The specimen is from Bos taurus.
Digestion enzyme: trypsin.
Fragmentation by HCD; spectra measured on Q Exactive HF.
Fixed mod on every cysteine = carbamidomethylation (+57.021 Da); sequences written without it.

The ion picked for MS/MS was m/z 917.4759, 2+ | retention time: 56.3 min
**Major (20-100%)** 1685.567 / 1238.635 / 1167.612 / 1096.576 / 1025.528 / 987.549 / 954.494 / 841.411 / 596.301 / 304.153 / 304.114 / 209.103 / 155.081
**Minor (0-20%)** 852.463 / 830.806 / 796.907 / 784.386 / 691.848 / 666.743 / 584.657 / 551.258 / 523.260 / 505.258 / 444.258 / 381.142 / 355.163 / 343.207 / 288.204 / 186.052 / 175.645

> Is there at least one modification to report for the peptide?
None to report.

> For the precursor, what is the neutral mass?
First m/z − 1.00728, then × 2: 1832.937 Da.

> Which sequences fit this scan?
AGLPGEAAAAALGGPGETPAR (prob. 0.99)

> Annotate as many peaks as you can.
343.207,y3
444.258,y4
596.301,b7
784.386,y8
796.907,y18^2
841.411,y9
954.494,y10
1025.528,y11
1096.576,y12
1167.612,y13
1238.635,y14

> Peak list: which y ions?
y3, y4, y8, y9, y10, y11, y12, y13, y14 and y18.